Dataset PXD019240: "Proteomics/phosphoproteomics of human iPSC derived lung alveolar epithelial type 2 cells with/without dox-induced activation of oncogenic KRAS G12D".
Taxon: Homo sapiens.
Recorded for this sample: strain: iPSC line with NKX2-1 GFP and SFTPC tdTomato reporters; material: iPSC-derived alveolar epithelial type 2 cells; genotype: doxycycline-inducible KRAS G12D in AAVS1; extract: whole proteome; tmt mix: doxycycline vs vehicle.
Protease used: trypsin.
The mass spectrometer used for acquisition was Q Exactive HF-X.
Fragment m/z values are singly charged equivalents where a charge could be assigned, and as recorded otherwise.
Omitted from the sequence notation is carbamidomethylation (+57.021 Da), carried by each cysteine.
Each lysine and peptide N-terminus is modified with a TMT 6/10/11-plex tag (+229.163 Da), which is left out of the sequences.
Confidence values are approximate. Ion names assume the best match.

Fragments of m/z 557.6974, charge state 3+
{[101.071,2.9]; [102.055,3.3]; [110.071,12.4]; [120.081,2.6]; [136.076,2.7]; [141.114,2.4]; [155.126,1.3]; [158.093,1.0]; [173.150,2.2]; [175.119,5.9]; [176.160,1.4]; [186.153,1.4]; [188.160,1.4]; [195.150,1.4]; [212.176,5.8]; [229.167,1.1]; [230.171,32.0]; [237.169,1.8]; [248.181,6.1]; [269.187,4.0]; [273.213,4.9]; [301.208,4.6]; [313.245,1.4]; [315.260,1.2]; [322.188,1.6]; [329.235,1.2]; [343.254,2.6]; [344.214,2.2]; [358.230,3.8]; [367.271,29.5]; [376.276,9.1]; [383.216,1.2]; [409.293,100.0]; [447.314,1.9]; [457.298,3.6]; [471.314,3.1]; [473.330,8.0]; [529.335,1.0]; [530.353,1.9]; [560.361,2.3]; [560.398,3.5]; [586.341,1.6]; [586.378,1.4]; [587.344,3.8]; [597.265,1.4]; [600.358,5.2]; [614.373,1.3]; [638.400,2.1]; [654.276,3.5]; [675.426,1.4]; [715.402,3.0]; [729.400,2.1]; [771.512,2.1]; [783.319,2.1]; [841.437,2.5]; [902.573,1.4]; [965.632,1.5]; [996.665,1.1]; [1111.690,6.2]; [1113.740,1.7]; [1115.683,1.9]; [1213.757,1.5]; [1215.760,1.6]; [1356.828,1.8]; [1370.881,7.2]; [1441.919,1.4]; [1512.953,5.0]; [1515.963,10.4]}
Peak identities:
101.071  imm(Q)
230.171  tag ion
273.213  a1
301.208  b1
376.276  y1
447.314  y2
560.398  y3
675.426  y4
996.665  b5
1111.690  b6
1370.881  y8
Proposed peptide: APKLQDLAK
Confidence: high, 90%
Not ruled out: none close
Modifications: only the fixed ones
Elemental formula: C68[13C]12H138N15[15N]3O19
Bond coverage: 5 of 8
Source protein: Sister chromatid cohesion protein PDS5 homolog A (PDS5A, Q29RF7)
Location: 1316-1324
Species: Homo sapiens
Order not fixed by the main ion series: P2-Q5